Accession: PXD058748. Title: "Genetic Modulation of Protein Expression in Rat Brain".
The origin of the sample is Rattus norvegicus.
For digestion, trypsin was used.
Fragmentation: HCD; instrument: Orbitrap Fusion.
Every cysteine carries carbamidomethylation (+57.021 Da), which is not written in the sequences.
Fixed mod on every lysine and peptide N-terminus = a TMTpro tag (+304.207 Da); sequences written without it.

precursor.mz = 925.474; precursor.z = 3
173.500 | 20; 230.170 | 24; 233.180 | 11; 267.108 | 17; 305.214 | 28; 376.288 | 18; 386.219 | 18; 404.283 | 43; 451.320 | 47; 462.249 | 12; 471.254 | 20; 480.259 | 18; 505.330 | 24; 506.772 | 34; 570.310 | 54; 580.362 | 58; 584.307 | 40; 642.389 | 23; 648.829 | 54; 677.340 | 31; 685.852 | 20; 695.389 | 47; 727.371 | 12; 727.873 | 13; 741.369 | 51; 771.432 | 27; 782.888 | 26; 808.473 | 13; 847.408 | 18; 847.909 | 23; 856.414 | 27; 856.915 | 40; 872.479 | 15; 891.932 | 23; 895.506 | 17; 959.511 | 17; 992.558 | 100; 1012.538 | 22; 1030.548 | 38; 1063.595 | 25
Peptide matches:
  VTHETSAHEGQTEAPSIDEK (99%)
Molecular formula: C105[13C]14H190N28[15N]4O43; Calculated monoisotopic mass: 2773.4016 Da; Intensity explained: 86%; Cleavages seen: 18 of 19; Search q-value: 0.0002; Protein's organism: Rattus norvegicus
Interpreted peaks:
- int HE, 267.108
- intact tag, 305.214
- a1, 376.288
- b4++, 386.219
- b1, 404.283
- y1, 451.320
- b6-H2O++, 471.254
- b6++, 480.259
- b2, 505.330
- b7-H2O++, 506.772
- y2, 580.362
- b8++, 584.307
- b3, 642.389
- b9++, 648.829
- b10++, 677.340
- y3, 695.389
- b11++, 741.369
- b4, 771.432
- b12-H2O++, 782.888
- y4, 808.473
- b13-H2O++, 847.408
- b13-H2O++ iso1, 847.909
- b13++, 856.414
- b13++ iso1, 856.915
- b5, 872.479
- b14++, 891.932
- y5, 895.506
- b6, 959.511
- y6, 992.558
- b7-H2O, 1012.538
- b7, 1030.548
- y7, 1063.595